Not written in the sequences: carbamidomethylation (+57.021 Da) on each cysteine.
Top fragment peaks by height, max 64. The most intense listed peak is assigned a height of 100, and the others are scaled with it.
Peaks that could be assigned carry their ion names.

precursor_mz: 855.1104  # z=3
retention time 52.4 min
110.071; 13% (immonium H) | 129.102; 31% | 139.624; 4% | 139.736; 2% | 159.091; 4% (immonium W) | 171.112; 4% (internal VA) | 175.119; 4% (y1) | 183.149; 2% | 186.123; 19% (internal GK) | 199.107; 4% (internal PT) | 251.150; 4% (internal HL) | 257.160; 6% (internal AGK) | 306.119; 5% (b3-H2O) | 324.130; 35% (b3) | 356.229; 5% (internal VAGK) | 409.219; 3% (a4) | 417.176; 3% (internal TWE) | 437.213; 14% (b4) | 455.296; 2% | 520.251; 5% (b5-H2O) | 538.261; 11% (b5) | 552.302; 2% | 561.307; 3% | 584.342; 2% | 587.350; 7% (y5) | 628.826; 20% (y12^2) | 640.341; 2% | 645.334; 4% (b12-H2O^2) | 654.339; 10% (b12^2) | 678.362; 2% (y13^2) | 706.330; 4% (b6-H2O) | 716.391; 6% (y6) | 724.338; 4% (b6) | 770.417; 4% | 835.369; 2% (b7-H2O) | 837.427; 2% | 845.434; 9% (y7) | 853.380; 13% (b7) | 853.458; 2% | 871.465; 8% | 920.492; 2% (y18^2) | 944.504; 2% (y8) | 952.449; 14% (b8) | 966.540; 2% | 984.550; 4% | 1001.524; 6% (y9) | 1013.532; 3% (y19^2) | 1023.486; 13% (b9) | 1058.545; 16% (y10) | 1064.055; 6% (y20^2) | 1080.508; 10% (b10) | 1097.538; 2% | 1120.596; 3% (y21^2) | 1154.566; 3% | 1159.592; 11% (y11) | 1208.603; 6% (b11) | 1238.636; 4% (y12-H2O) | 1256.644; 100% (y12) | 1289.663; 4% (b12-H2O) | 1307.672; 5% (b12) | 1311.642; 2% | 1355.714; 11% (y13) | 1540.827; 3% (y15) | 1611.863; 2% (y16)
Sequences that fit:
1. DAHLTWEVAGKVPTGGVEEGLLER 99%
PTMs: none
Formula: C113H179N31O37
Intensity explained: 85%
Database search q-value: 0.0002
Residues the ladder does not order: D1-H3, G20-E23

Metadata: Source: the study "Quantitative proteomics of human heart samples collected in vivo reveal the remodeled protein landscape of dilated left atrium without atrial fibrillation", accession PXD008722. Sampled organism(s): Homo sapiens. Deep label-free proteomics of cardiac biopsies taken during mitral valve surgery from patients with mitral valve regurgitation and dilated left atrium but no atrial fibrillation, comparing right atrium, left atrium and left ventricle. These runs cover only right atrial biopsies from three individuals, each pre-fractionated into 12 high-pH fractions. Sample conditions: material: right atrium biopsy; clinical group: mitral valve regurgitation; fraction: 3. The proteins were cleaved with trypsin. The peptide ions were fragmented by HCD; the mass spectrometer was Q Exactive.